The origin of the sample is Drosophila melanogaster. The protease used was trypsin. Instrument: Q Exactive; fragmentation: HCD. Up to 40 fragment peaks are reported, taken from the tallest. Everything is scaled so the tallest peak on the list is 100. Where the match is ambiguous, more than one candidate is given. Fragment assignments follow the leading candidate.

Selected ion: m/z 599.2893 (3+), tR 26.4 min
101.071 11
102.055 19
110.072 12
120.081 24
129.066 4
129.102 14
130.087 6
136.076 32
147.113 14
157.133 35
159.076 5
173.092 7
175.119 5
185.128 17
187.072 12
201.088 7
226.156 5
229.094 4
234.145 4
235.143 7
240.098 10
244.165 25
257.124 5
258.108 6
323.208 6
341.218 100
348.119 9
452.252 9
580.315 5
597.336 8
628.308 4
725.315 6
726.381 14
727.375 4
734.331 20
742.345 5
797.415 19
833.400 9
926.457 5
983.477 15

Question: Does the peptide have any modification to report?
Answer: Negative.

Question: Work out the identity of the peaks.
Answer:
- y1 +K, 147.113
- y2 +P, 244.165
- y3 +P, 341.218
- y4++ +Q, 235.143
- y5 +Q, 597.336
- y6 +E, 726.381
- y7 +A, 797.415
- y8 +E, 926.457
- y9 +G, 983.477
- b2 +AL, 185.128
- b6, 628.308
- b7 +N, 742.345
- y1-H2O, 129.102
- y1-NH3, 130.087
- y2-H2O, 226.156
- y3-H2O, 323.208
- y4-NH3, 452.252
- b7-NH3, 725.315
- a2, 157.133
- AG internal, 129.066
- GE-CO internal, 159.076
- EA-CO internal, 173.092
- GE internal, 187.072
- EA internal, 201.088
- NN internal, 229.094
- EQ-H2O internal, 240.098
- QQ internal, 257.124
- EQ internal, 258.108
- Imm-Q, 101.071
- Imm-E, 102.055

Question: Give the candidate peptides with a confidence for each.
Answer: ALTNNNNAGEAEQQPPK - 99%

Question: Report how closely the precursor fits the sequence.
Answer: The calculated m/z comes out at 599.2905, for an error of -2.0 ppm.

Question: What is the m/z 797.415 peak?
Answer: Ion y7 is the peak at m/z 797.415: the last 7 residues (AEQQPPK), charge 1+.